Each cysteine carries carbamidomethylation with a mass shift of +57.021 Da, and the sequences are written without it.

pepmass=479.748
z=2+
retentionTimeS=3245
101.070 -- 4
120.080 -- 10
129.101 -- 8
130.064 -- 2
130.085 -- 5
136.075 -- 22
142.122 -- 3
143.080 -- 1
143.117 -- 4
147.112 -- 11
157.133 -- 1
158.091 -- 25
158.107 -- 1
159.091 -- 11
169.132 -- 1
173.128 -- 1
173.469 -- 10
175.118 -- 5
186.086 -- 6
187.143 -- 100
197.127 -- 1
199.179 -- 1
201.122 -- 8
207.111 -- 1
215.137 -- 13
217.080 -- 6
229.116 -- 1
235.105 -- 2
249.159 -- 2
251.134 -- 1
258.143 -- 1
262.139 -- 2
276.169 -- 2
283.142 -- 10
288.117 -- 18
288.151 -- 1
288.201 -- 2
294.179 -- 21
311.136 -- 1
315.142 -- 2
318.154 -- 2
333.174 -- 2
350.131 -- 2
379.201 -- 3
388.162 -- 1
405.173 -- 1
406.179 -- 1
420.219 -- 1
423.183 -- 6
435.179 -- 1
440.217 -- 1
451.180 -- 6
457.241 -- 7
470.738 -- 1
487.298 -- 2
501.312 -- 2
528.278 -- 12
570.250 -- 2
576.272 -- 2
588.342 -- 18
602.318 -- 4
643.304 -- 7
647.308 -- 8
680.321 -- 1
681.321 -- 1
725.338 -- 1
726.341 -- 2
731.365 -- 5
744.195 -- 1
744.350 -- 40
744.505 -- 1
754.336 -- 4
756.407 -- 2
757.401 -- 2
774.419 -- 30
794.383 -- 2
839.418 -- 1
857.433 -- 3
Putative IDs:
1. TLTDAYFK (confidence 99%)
Modifications: none
Elemental formula: C45H67N9O14
Bonds covered: 7 of 7
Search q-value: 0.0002
Neutral mass: 957.481 Da
Residues the ladder does not order: none
What each peak is:
F immonium: 120.08
y(1)-H2O: 129.10
y(1)-NH3: 130.09
Y immonium: 136.08
y(1): 147.11
a(2): 187.14
b(2)-H2O: 197.13
internal AY-CO: 207.11
b(2): 215.14
internal TD: 217.08
internal AY: 235.11
y(2)-H2O: 276.17
internal YF-CO: 283.14
internal TDA: 288.12
y(2): 294.18
internal YF: 311.14
internal DAY: 350.13
y(7)-H2O^2: 420.22
y(3)-NH3: 440.22
internal TDAY: 451.18
y(3): 457.24
precursor-H2O^2: 470.74
y(4): 528.28
y(5): 643.30
y(6)-H2O: 726.34
y(6): 744.35
y(7)-H2O: 839.42
y(7): 857.43

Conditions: Derived from Labeo rohita. Sample conditions: material: intestine tissue; treatment: vehicle (PBS injection); time: 48 hours post infection. The digestion used trypsin. Spectra were recorded on Orbitrap Fusion using HCD fragmentation.